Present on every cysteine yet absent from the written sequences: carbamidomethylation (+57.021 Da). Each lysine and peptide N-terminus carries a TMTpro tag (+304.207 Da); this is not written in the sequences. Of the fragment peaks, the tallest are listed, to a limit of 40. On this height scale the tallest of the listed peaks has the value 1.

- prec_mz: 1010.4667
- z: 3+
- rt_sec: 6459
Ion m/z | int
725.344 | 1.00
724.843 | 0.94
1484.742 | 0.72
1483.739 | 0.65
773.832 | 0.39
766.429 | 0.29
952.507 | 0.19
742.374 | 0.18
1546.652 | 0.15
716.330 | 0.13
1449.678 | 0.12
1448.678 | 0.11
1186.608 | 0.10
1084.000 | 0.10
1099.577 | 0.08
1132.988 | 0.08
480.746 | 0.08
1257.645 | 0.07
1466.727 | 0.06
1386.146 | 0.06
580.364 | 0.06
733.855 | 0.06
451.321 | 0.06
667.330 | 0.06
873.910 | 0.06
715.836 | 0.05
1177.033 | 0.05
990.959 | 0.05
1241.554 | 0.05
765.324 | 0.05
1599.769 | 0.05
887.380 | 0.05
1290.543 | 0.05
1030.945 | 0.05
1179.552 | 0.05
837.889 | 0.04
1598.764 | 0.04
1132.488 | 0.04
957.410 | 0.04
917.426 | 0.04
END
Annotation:
451.321,y1
580.364,y2
766.429,y4
952.507,y5
1099.577,y6
1186.608,y7
1257.645,y8
1483.739,y10
742.374,y10++
1598.764,y11
1546.652,b10
773.832,b10++
1132.488,b16++
1466.727,y10-NH3
733.855,y10-NH3++
480.746,b6-H3PO4++
667.330,b9-H3PO4++
1448.678,b10-H3PO4
724.843,b10-H3PO4++
765.324,b10-NH3++
837.889,b12-H3PO4++
1030.945,b15-NH3++
725.344,b10-H3PO4++ iso1
1132.988,b16++ iso1
1449.678,b10-H3PO4 iso1
1484.742,y10 iso1
1599.769,y11 iso1
Sequences that fit:
1) S(+79.97)NSRNDEMLDPEASFWGEEK	50%
2) SNS(+79.97)RNDEMLDPEASFWGEEK	50%
Positional isomers that this scan does not fully resolve.
Protein: Apical membrane antigen 1 (PF3D7_1133400, Q7KQK5); Protein positions: 588-607

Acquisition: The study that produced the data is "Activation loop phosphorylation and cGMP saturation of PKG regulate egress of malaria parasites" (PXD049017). Derived from Plasmodium falciparum 3D7. The sample: strain: 3D7; material: schizonts; treatment: compound 2 for 2 h then washout for 15 min; extract: phosphopeptides (SMOAC TiO2 and Fe-NTA), high pH reversed-phase fraction; tmt mix: PKG-GFP control, pkg T695A and pkg T695E lines (rapamycin treated), 3 biological x 2 technical replicates; fraction: 4. Digestion protease: trypsin. The spectra come from Orbitrap Eclipse, and fragmentation was by CID.